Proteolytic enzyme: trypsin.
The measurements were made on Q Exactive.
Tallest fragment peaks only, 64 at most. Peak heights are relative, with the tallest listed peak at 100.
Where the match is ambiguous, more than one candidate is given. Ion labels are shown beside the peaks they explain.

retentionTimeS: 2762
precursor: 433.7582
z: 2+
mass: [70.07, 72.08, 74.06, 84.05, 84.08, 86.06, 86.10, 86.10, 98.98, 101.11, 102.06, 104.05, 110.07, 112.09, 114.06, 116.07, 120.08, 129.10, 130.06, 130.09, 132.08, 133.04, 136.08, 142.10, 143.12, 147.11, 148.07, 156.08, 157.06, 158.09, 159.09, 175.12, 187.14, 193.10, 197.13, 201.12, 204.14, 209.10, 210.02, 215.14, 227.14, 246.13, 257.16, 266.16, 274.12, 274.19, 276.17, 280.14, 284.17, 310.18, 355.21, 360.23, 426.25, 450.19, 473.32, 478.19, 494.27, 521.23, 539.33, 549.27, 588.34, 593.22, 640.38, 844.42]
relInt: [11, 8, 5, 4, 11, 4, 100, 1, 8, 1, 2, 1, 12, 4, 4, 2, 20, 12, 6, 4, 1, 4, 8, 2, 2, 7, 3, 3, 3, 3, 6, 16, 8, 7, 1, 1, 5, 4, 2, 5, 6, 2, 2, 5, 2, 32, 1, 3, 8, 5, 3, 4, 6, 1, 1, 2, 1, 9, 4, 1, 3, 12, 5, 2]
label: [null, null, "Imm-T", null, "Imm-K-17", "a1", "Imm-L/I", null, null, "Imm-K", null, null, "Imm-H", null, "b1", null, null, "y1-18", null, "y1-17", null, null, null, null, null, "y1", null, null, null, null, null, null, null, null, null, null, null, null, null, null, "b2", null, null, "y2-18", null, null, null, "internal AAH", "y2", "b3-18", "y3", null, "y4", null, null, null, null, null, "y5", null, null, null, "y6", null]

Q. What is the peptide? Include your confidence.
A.
* [Acetyl]-ALTLAAHK (99%)

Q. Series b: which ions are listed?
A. b1 and b2.

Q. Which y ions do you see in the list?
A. y1, y2, y3, y4, y5 and y6.

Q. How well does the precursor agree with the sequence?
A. Calculated m/z: 433.7584; error: -0.4 ppm.

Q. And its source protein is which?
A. 2,3-bisphosphoglycerate-independent phosphoglycerate mutase (PGAM, Q38AH1), residues 2 to 9.